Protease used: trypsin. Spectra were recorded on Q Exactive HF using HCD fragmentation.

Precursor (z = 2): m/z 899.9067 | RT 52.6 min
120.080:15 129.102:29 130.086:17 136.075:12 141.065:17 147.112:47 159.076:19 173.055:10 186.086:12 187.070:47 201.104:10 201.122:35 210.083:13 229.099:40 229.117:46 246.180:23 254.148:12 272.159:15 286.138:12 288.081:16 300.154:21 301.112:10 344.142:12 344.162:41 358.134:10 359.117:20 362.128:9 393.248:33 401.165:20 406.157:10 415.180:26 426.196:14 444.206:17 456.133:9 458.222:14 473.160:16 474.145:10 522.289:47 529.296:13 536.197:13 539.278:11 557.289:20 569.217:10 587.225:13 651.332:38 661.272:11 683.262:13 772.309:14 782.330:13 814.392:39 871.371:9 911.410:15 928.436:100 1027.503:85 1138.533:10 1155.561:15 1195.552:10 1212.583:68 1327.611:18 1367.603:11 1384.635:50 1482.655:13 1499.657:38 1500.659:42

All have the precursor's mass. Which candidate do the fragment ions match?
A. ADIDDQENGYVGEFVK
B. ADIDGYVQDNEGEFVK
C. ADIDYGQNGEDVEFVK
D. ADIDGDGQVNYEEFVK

D, ADIDGDGQVNYEEFVK. Matching the b and y ions to the spectrum gives 9 for A, 10 for B, 9 for C and 19 for D.

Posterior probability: 99%
Annotation: F immonium (120.080) | y(1)-H2O+ (129.102) | y(1)-NH3+ (130.086) | Y immonium (136.075) | y(1)+ (147.112) | a(2)+ (159.076) | int DG (173.055) | int GQ (186.086) | b(2)+ (187.070) | int DI-CO (201.122) | int DI (229.117) | y(2)+ (246.180) | a(3)+ (272.159) | int IDG (286.138) | int DGD (288.081) | b(3)+ (300.154) | int DGQ (301.112) | int DID (344.142) | int GDGQ (358.134) | y(3)+ (393.248) | int DIDG (401.165) | int EEF (406.157) | b(4)+ (415.180) | y(4)+ (522.289) | int NYEE (536.197) | b(6)-H2O+ (569.217) | b(6)+ (587.225) | y(5)+ (651.332) | b(8)+ (772.309) | y(6)+ (814.392) | b(9)+ (871.371) | y(7)-NH3+ (911.410) | y(7)+ (928.436) | y(8)+ (1027.503) | y(9)-NH3+ (1138.533) | y(9)+ (1155.561) | y(10)-NH3+ (1195.552) | y(10)+ (1212.583) | y(11)+ (1327.611) | y(12)-NH3+ (1367.603) | y(12)+ (1384.635) | y(13)+ (1499.657) | y(13)+ isotope (1500.659)